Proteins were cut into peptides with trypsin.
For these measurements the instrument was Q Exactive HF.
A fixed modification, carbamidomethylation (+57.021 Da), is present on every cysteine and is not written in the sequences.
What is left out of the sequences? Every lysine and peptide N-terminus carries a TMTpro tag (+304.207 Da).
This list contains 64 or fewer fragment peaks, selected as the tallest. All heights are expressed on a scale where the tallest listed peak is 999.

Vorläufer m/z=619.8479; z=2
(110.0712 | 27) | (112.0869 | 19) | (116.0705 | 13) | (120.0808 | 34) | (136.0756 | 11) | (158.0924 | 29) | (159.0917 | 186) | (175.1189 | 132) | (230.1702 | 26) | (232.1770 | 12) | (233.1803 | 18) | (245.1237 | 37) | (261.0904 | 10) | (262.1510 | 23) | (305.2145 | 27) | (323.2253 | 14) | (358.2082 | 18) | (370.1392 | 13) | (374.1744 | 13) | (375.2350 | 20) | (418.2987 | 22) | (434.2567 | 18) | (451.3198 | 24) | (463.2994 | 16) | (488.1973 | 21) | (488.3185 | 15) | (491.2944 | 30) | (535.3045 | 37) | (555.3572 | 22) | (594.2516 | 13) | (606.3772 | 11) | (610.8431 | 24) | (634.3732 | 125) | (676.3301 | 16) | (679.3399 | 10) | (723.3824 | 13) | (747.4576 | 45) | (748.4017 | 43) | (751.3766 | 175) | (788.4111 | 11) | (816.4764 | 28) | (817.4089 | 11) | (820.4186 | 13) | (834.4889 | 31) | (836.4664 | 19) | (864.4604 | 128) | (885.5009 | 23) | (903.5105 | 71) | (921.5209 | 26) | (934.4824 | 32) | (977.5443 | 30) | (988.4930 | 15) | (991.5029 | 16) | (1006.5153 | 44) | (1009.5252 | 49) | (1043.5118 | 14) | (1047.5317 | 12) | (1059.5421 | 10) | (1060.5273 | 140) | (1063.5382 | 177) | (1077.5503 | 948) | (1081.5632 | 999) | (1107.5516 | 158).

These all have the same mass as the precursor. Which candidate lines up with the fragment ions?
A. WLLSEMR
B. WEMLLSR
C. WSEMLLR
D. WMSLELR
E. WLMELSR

Candidate B: WEMLLSR. b and y ions that find a matching peak: 3 for A, 9 for B, 3 for C, 3 for D and 7 for E.

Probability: 0.95
Identified fragments: Imm-W (159.0917) | b3 (751.3766) | y1 (175.1189) | b4 (864.4604) | y6 (748.4017) | y2-17 (245.1237) | b5 (977.5443) | b1 (491.2944) | y1-17 (158.0924) | cleaved tag (305.2145) | parent-18(2+) (610.8431) | y2 (262.1510) | y3 (375.2350) | a4 (836.4664) | Imm-R-17 (112.0869) | y3-17 (358.2082) | a1 (463.2994) | y4 (488.3185) | int EML (374.1744) | a3 (723.3824)